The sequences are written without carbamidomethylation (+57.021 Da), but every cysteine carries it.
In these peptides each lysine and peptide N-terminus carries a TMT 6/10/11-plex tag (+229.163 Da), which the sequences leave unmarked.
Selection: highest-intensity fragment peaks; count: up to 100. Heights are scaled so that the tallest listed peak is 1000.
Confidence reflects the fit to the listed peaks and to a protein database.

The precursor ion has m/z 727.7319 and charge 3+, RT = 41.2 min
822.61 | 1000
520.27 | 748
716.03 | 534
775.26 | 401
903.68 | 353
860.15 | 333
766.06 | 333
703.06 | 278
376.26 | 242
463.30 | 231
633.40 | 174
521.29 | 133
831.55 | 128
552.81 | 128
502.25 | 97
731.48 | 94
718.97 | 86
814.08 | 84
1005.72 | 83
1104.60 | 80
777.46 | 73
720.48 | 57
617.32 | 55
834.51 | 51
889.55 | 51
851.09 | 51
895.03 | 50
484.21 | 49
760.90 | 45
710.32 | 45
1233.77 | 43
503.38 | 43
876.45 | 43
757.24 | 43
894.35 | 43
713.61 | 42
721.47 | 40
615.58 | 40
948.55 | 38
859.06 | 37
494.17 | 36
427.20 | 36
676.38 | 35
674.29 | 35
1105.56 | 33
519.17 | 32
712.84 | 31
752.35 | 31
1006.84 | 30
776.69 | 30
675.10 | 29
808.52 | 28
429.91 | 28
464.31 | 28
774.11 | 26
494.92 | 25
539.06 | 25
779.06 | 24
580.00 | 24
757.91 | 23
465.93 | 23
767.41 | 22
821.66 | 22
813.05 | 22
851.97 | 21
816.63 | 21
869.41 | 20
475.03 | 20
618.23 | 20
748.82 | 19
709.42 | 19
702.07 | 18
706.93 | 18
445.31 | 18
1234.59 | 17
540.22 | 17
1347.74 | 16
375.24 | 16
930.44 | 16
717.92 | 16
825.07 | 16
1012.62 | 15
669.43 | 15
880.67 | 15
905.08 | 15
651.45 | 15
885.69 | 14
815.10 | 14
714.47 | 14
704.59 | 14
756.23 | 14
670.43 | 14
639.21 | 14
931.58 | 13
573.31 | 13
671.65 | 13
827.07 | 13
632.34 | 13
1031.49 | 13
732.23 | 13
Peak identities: y1 at 376.26 | y2 at 463.30 | y2 isotope at 464.31 | y3-H2O at 502.25 | y3-H2O isotope at 503.38 | y3 at 520.27 | y3 isotope at 521.29 | b8 2+ at 552.81 | b9 2+ at 617.32 | y4 at 633.40 | b4 at 676.38 | b11 2+ at 703.06 | y5 at 720.48 | b12 2+ at 731.48 | b13-H2O 2+ at 766.06 | b13 2+ at 775.26 | y6 at 777.46 | b14-H2O 2+ at 822.61 | b14 2+ at 831.55 | y7 at 834.51 | b15 2+ at 860.15 | b6 at 876.45 | b16 2+ at 903.68 | y8 at 948.55 | b7 at 1005.72 | b7 isotope at 1006.84 | b8 at 1104.60 | b8 isotope at 1105.56 | b9 at 1233.77 | b9 isotope at 1234.59 | b10 at 1347.74
Interpretation: ADFLVTEVENGGSLGSK
Confidence: firm, 99%
Theoretical neutral mass: 2180.1731 Da | Matched intensity: 70% | Source protein: Pyruvate kinase PKM (PKM, P14618) | Position in protein: 190-206 | Precursor neutral mass: 2180.174 Da

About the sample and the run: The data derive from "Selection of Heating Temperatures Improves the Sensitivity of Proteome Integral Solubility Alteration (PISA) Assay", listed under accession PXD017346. This sample is of Homo sapiens origin. Conditions of this sample: material: cell line lysate. Protein digestion was performed with trypsin. The peptide ions were fragmented by CID; the mass spectrometer was Orbitrap Fusion. Fragment masses are of low resolution, good to about 0.5 m/z.